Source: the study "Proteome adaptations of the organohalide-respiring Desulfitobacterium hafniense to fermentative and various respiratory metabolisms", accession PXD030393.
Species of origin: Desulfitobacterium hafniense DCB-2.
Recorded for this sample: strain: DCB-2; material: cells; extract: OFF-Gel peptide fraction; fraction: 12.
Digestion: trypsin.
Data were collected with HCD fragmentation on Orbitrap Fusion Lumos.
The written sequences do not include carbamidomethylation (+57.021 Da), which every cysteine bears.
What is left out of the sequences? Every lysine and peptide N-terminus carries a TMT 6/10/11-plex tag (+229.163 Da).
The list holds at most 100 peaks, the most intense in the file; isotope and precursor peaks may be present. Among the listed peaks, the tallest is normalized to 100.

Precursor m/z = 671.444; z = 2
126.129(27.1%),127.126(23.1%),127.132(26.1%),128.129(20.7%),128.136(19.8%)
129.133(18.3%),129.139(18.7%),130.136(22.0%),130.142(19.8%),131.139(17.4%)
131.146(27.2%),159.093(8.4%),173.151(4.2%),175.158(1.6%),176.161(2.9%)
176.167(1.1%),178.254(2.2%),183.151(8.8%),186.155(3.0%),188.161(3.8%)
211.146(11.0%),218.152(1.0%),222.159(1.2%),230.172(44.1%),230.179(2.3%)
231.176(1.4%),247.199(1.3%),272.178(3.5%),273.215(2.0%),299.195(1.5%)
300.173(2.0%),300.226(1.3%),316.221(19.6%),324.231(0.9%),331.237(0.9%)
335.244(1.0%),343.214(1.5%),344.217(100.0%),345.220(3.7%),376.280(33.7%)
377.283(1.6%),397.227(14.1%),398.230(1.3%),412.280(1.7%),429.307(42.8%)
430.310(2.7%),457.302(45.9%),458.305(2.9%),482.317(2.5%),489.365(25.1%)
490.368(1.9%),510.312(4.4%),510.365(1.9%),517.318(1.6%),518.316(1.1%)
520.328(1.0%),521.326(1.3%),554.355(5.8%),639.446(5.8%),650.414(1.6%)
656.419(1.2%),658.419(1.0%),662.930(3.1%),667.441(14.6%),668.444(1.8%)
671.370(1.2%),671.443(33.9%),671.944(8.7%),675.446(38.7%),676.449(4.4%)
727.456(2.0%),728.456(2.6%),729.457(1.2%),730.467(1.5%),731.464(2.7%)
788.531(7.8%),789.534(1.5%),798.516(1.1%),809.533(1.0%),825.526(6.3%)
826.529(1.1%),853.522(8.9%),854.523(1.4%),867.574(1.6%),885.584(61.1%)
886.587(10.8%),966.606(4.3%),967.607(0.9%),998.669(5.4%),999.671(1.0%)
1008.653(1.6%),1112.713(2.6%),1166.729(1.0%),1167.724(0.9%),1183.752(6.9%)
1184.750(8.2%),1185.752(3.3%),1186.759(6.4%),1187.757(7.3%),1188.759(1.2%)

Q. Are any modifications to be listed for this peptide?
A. Modifications to report: none.

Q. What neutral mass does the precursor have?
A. The expression (m/z − 1.00728) × 2 evaluates to 1340.873 Da.

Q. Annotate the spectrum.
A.
* 376.280 = y1
* 489.365 = y2
* 675.446 = y3
* 788.531 = y4
* 885.584 = y5
* 998.669 = y6
* 344.217 = b1
* 457.302 = b2
* 554.355 = b3
* 667.441 = b4
* 853.522 = b5
* 966.606 = b6
* 658.419 = y3-NH3
* 650.414 = b4-NH3
* 316.221 = a1
* 429.307 = a2
* 639.446 = a4
* 825.526 = a5
* 662.930 = p-NH3++
* 671.443 = p++
* 183.151 = IP-CO internal
* 211.146 = IP internal
* 272.178 = IW-CO internal
* 300.173 = IW internal
* 324.231 = IPI internal
* 397.227 = PIW internal
* 510.312 = IPIW internal
* 159.093 = imm. W
* 230.172 = tag ion
* 126.129 = tag reporter
* 127.126 = tag reporter
* 127.132 = tag reporter
* 128.129 = tag reporter
* 128.136 = tag reporter
* 129.133 = tag reporter
* 129.139 = tag reporter
* 130.136 = tag reporter
* 130.142 = tag reporter
* 131.139 = tag reporter
* 131.146 = tag reporter
* 231.176 = tag ion isotope
* 345.220 = b1 isotope
* 377.283 = y1 isotope
* 398.230 = PIW internal isotope
* 430.310 = a2 isotope
* 458.305 = b2 isotope
* 490.368 = y2 isotope
* 668.444 = b4 isotope
* 671.944 = p++ isotope
* 676.449 = y3 isotope
* 789.534 = y4 isotope
* 826.529 = a5 isotope
* 854.523 = b5 isotope
* 886.587 = y5 isotope
* 967.607 = b6 isotope
* 999.671 = y6 isotope

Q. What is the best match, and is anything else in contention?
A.
1. NIPIWIK	firm, 99%

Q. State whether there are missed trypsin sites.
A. None.